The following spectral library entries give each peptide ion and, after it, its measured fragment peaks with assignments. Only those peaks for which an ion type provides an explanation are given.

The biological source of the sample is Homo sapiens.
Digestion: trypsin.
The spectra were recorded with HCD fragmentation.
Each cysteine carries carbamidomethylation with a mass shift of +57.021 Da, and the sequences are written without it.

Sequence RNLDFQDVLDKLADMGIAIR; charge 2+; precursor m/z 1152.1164
1143.605,999[precursor-NH3^2] 660.386,900[y6]
1087.631,776[y10] 1216.597,742[b10]
499.263,629[b4] 1643.840,572[b14]
889.417,484[b7] 1143.110,440[precursor-H2O^2]
1804.966,392[y16] 1414.810,380[y13]
175.119,121[y1] 2129.114,58[b19]
1101.571,44[b9] 1529.831,43[y14]
1074.072,39[y19^2] 988.482,35[b8]
775.415,35[y7] 774.391,32[b6]
1626.821,31[b14-NH3] 872.386,30[b7-NH3]
1202.666,29[y11] 959.541,29[y9]
846.453,28[y8] 2147.126,27[y19]
1511.817,25[y14-H2O] 482.236,25[b4-NH3]
271.152,25[b2] 384.236,25[b3]
1315.740,24[y12] 529.348,23[y5]
1344.698,23[b11]
Certainty: confident

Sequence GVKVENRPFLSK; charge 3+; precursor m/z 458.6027
129.103,999[a2] 545.810,441[y9^2 13C]
609.857,375[y10^2 13C] 545.308,364[y9^2]
609.355,278[y10^2] 401.232,171[internal RPF]
406.908,135[y10^3 13C] 234.146,123[y2]
406.572,113[y10^3] 147.113,106[y1]
130.087,96[y1-NH3] 495.772,94[y8^2]
431.754,91[b8-H2O^2] 601.347,83[y10-NH3^2 13C]
990.544,78[y8] 431.254,77[y7^2]
600.847,73[y10-NH3^2] 157.098,58[b2]
514.296,57[b9^2] 536.800,57[y9-NH3^2]
216.136,55[y2-H2O] 591.352,42[y5]
536.305,37[y9-H2O^2] 384.263,37[b4]
862.484,36[b8-H2O] 499.264,35[internal VENR]
600.358,33[y10-H2O^2]
Certainty: confident